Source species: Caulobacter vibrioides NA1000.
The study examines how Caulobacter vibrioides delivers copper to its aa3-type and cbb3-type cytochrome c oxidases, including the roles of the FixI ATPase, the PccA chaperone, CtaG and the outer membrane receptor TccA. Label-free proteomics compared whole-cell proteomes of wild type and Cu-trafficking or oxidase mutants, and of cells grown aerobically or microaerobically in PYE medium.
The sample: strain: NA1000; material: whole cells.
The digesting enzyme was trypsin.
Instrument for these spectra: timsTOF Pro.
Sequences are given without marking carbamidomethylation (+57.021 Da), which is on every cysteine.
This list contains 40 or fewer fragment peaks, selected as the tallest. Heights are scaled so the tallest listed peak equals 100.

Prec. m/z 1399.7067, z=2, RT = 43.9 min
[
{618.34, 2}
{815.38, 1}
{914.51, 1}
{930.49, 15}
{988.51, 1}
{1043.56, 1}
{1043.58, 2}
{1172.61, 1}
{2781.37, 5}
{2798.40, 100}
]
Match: GVTVDDVESALNAQNLELPAGSLESAAK, probability 0.60
Matched peaks:
y6: 618.34
b8: 815.38
y10: 930.49
y11: 1043.58
y12: 1172.61
p: 2798.40